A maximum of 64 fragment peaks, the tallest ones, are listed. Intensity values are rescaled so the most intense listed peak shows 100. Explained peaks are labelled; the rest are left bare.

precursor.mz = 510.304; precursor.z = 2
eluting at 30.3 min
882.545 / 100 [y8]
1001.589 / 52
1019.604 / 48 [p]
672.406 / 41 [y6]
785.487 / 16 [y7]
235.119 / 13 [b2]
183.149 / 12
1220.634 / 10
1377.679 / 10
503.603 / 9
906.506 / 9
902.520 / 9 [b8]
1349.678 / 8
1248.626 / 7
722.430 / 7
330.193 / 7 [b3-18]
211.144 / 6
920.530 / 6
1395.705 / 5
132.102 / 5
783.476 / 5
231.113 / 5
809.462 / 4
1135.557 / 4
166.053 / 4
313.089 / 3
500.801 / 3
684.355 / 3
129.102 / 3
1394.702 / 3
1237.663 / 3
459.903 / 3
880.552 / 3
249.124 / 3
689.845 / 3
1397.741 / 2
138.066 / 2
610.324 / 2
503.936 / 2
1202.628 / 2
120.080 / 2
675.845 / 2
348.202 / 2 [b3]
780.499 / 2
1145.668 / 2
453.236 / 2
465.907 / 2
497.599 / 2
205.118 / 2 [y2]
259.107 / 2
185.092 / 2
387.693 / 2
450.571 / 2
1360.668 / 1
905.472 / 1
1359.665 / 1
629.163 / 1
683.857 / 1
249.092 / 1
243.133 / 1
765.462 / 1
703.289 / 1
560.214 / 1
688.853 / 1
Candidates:
1) HPLPRTLSV: 0.99
Modifications: none
Calculated monoisotopic mass: 1018.5924 Da
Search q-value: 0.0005
Protein match: Uridine-cytidine kinase-like 1 (UCKL1, Q9NWZ5)
Location: 318-326
Order taken from the database: P4-L7

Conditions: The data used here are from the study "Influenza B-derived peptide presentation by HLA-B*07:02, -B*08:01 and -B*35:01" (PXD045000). Organism of origin: Homo sapiens. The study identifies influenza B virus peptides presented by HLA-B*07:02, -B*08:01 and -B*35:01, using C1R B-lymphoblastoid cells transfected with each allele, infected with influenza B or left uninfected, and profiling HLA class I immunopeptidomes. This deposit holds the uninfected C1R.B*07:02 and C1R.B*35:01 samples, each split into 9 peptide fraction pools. Cryomilled cell lysis, HLA-I immunoaffinity purification with W6/32, acid elution, RP-HPLC fractionation pooled into 9 pools, iRT peptides spiked; DDA LC-MS/MS on Q Exactive Plus. Which protease was used? None; the peptides were measured undigested.